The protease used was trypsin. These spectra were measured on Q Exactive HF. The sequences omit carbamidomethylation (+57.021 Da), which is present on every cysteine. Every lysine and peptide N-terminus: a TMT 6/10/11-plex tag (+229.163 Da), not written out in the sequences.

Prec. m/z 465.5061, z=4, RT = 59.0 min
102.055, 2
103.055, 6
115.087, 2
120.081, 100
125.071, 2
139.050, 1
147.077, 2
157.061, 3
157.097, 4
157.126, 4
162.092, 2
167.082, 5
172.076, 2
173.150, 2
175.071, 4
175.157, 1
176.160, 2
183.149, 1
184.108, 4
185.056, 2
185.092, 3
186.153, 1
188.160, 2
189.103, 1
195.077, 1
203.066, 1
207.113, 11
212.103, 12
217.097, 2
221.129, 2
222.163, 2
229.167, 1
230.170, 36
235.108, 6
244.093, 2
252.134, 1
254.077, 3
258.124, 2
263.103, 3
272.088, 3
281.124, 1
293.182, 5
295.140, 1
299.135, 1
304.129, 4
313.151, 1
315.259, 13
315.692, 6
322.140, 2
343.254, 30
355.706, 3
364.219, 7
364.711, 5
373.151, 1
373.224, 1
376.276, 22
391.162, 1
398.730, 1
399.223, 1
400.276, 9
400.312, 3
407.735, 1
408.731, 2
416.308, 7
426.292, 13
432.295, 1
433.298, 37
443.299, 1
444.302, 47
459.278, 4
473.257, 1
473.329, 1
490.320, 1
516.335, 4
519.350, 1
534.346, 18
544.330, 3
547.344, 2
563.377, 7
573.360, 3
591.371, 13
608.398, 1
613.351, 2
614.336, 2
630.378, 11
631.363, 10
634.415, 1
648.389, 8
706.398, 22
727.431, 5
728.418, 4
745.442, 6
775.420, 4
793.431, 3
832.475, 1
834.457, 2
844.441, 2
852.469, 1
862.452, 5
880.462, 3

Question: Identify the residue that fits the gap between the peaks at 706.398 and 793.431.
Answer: A residue mass of 87.032, that of serine (S), matches the observed gap of 87.033.

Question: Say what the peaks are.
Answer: y1+ = 376.28 | y2+ = 433.30 | y3+ = 534.35 | y4+ = 648.39 | y5+ = 745.44 | y5++ = 373.22 | y6+ = 832.48 | b1+ = 343.25 | b2+ = 444.30 | b3+ = 591.37 | b4+ = 706.40 | b5+ = 793.43 | b6+ = 880.46 | y3-H2O+ = 516.34 | y4-H2O+ = 630.38 | y4-NH3+ = 631.36 | y4-H2O++ = 315.69 | y5-H2O+ = 727.43 | y5-NH3+ = 728.42 | y5-H2O++ = 364.22 | y5-NH3++ = 364.71 | y6-H2O++ = 407.74 | b2-H2O+ = 426.29 | b3-H2O+ = 573.36 | b5-H2O+ = 775.42 | b6-H2O+ = 862.45 | a1+ = 315.26 | a2+ = 416.31 | a3+ = 563.38 | a6+ = 852.47 | internal-SS-CO = 147.08 | internal-SS-H2O = 157.06 | internal-SP-CO = 157.10 | internal-SP-H2O = 167.08 | internal-SS = 175.07 | internal-PN-CO = 184.11 | internal-DS-H2O = 185.06 | internal-SP = 185.09 | internal-DS = 203.07 | internal-SF-CO = 207.11 | internal-PN = 212.10 | internal-SF-H2O = 217.10 | internal-SF = 235.11 | internal-FD = 263.10 | internal-SPN-H2O = 281.12 | internal-PNT-H2O = 295.14 | internal-SPN = 299.14 | internal-SSF-H2O = 304.13 | internal-PNT = 313.15 | internal-SSF = 322.14 | immonium F = 120.08 | whole tag = 230.17

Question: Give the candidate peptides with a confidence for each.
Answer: LTFDSSFSPNTGK (confidence 0.99)

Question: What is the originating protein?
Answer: Non-selective voltage-gated ion channel VDAC1 (Vdac1, Q60932), residues 110 to 122.